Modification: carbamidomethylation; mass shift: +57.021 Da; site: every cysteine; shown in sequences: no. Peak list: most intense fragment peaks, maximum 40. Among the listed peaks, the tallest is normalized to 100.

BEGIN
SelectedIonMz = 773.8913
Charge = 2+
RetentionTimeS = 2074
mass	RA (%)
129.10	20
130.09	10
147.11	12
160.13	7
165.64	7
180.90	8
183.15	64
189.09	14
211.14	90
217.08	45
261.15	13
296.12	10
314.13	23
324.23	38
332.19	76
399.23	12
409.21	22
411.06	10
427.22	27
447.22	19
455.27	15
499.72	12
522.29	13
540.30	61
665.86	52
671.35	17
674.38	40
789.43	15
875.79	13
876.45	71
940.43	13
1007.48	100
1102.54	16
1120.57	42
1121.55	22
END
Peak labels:
1007.48  y9
211.14  int. PL
332.19  y3
876.45  y8
183.15  int. PL-CO
540.30  b5
665.86  y12++
217.08  b2
1120.57  y10
674.38  y6
324.23  int. PLL
427.22  b4
314.13  b3
409.21  b4-H2O
129.10  y1-H2O
447.22  y4
671.35  b6
1102.54  y10-H2O
455.27  int. PLLM
189.09  a2
522.29  b5-H2O
261.15  y2
147.11  y1
399.23  a4
296.12  b3-H2O
130.09  y1-NH3
Possible sequences:
- SEPLLMSDKVDANK (0.99)
Modifications: none; Chemical formula: C65H111N17O24S; Calculated mass: 1545.7709 Da; Error: -1.8 ppm; Protein's organism: Homo sapiens

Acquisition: Source species: Homo sapiens. Proteins were proteolysed with trypsin. Fragmentation: HCD.